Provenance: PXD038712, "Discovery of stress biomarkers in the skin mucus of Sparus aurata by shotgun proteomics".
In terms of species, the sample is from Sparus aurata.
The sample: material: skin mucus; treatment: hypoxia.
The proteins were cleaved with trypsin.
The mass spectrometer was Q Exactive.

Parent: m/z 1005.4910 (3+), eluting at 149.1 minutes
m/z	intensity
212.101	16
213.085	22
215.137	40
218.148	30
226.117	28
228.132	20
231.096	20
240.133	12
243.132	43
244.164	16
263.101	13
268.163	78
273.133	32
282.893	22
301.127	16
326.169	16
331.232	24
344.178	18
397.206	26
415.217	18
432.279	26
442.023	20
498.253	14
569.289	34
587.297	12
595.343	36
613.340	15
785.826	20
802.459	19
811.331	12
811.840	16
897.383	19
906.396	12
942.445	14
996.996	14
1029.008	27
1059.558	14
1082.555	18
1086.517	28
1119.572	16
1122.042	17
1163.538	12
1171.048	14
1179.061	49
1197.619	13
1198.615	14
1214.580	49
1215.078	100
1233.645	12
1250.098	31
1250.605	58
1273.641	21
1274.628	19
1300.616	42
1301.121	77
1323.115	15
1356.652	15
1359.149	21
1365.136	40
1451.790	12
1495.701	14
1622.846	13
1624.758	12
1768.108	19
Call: ATLETAANADC(cam)SLMDRDLMQVIYTLAK
Confidence: 90%
PTMs: carbamidomethylation on C11; Molecular formula: C127H212N34O44S3; Theoretical neutral mass: 3013.4559 Da; Matched intensity: 54%; Backbone bonds with an ion: 12 of 26; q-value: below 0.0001; Measured neutral mass: 3013.451 Da
Identified fragments:
218.148 → y2
331.232 → y3
432.279 → y4
595.343 → y5
1029.008 → y17++
1086.517 → y18++
1122.042 → y19++
1179.061 → y20++
1214.580 → y21++
1250.098 → y22++
1300.616 → y23++
1365.136 → y24++
415.217 → b4
587.297 → b6
268.163 → b3-H2O
397.206 → b4-H2O
498.253 → b5-H2O
569.289 → b6-H2O
326.169 → int. TLE-H2O
344.178 → int. TLE
1215.078 → y21++ iso1
1250.605 → y22++ iso1
1301.121 → y23++ iso1